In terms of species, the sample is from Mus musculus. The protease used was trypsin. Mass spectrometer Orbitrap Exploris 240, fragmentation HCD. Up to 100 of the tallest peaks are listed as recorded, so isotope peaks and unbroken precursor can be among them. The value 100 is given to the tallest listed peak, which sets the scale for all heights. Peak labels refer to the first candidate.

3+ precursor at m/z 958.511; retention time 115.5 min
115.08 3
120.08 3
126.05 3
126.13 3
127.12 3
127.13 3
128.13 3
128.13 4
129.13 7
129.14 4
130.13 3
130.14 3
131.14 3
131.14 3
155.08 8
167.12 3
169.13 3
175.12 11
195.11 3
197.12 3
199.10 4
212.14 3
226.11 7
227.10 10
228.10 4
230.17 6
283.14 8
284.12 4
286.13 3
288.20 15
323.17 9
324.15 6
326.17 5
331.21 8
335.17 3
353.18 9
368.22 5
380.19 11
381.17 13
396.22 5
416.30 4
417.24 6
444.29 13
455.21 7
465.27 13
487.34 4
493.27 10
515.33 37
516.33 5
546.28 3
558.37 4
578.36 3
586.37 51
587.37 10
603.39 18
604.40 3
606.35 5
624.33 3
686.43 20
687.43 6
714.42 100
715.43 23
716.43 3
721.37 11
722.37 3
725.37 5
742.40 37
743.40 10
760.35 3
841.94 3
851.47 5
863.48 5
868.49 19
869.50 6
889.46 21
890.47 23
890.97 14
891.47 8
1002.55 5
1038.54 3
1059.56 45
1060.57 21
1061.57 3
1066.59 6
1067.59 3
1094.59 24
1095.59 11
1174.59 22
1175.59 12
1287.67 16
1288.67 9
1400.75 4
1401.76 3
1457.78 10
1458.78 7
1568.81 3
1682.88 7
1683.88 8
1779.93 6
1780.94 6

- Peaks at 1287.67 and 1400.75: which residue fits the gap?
  They sit 113.08 apart, and that matches leucine or isoleucine (L/I) (residue mass 113.08).

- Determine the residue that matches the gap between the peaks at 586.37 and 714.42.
  Delta = 128.05; match: glutamine (Q) (residue mass 128.06).

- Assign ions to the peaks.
  y_1 175.12
y_2 288.20
y_3 417.24
y_4 546.28
y_6 742.40
y_7 889.46
y_8 1002.55
y_9 1059.56
y_10 1174.59
y_11 1287.67
y_12 1400.75
y_13 1457.78
y_15 1682.88
y_15++ 841.94
y_16 1779.93
y_16++ 890.47
b_1 331.21
b_2 444.29
b_3 515.33
b_4 586.37
b_5 714.42
b_7 868.49
b_9 1094.59
y_6-NH3 725.37
y_14-NH3 1568.81
b_7-NH3 851.47
a_2 416.30
a_3 487.34
a_4 558.37
a_5 686.43
a_9 1066.59
int. PG 155.08
int. PP-CO 167.12
int. PV-CO 169.13
int. PP 195.11
int. PV 197.12
int. PE-CO 199.10
int. QP 226.11
int. PE 227.10
int. QPG 283.14
int. GPE 284.12
int. LDG 286.13
int. PPQ 323.17
int. PEP 324.15
int. PVE 326.17
int. QPGP 380.19
int. PGPE 381.17
int. PQGL 396.22
int. PVEE 455.21
int. PPQGL 493.27
int. PPQGLL 606.35
int. PQGLLD 624.33
imm. F 120.08
cleaved tag 230.17
reporter 126.13
reporter 127.12
reporter 127.13
reporter 128.13
reporter 128.13
reporter 129.13
reporter 129.14
reporter 130.13
reporter 130.14
reporter 131.14
reporter 131.14
b_3 13C 516.33
b_4 13C 587.37
a_5 13C 687.43
b_5 13C 715.43
b_5 13C2 716.43
y_6 13C 743.40
b_7 13C 869.50
y_16++ 13C 890.97
y_16++ 13C2 891.47
y_9 13C 1060.57
y_9 13C2 1061.57
a_9 13C 1067.59
b_9 13C 1095.59
y_10 13C 1175.59
y_11 13C 1288.67
y_12 13C 1401.76
y_13 13C 1458.78
y_15 13C 1683.88
y_16 13C 1780.94

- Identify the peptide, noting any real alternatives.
  1. (+229.16)-TLAAQPGPEPPQGLLDGLFPVEEIR: confident, 99%

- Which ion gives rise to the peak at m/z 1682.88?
  The peak at m/z 1682.88 is y_15: the last 15 residues (PQGLLDGLFPVEEIR), charge 1+.

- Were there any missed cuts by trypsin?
  Zero.